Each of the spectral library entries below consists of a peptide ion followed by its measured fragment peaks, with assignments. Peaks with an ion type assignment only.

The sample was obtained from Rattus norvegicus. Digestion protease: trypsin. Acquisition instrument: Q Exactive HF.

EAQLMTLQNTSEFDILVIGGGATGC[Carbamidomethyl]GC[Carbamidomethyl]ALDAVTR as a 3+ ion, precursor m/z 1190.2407
120.081 | 11 [immonium F]
175.119 | 13 [y1]
276.167 | 19 [y2]
311.135 | 18 [b3-H2O]
329.145 | 19 [b3]
442.229 | 16 [b4]
446.272 | 44 [y4]
561.299 | 20 [y5]
573.270 | 16 [b5]
674.383 | 10 [y6]
745.421 | 13 [y7]
769.390 | 17 [b7-H2O]
787.403 | 10 [b7]
962.472 | 40 [y9]
1122.503 | 22 [y10]
1130.549 | 10 [b10]
1179.524 | 67 [y11]
1280.573 | 58 [y12]
1346.627 | 17 [b12]
1351.610 | 15 [y13]
1408.631 | 25 [y14]
1465.652 | 41 [y15]
1504.660 | 10 [y16-H2O]
1522.674 | 100 [y16]
1590.713 | 12 [b14-H2O]
1608.723 | 20 [b14]
1635.757 | 42 [y17]
1734.829 | 14 [y18]
Match confidence: 99%